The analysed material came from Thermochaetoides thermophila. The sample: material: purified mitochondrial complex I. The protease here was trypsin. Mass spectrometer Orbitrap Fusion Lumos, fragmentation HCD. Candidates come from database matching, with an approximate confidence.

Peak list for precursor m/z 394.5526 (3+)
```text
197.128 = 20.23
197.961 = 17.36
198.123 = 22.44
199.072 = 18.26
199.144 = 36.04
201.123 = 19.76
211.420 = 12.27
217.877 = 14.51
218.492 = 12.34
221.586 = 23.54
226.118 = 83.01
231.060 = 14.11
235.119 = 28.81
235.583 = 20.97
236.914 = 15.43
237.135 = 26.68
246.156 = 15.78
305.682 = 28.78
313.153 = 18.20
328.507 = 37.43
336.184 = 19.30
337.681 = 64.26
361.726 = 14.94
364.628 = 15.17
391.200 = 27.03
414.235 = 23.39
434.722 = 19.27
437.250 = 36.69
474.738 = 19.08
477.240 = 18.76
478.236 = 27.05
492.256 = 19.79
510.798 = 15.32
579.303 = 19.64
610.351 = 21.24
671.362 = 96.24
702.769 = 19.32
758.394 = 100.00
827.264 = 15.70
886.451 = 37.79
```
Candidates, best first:
- VVPQSPHVYR - 0.99
Modified residues: none | Elemental formula: C54H84N16O14 | Residues whose order the peaks leave open: P6-H7, V8-R10
Fragment assignments: y3 (437.25), y5 (671.36), y5²⁺ (336.18), y6 (758.39), y7 (886.45), y8²⁺ (492.26), y8³⁺ (328.51), b2 (199.14), y7-H2O²⁺ (434.72), PQS internal (313.15)